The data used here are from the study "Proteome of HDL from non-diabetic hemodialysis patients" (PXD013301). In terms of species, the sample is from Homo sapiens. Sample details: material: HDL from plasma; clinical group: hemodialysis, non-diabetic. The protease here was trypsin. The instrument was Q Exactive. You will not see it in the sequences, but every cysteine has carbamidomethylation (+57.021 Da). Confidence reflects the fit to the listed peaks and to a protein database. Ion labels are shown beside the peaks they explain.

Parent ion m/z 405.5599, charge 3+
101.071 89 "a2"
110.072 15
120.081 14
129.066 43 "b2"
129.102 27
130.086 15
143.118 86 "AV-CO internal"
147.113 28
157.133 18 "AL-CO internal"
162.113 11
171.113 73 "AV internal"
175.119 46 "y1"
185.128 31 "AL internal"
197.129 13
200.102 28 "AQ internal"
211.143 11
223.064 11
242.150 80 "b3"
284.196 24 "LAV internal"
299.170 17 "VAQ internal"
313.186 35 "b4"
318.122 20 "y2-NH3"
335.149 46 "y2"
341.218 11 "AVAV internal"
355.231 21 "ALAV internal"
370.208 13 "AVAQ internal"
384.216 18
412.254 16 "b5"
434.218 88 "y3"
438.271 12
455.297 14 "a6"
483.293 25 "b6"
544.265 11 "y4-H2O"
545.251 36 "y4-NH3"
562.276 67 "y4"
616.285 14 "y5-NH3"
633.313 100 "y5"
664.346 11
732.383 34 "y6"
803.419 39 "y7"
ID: GALAVAVAQVCR [99%]
Mods: only the fixed ones
Calculated mass: 1213.6601 Da
Precursor error: -1.9 ppm
Matched intensity: 86%
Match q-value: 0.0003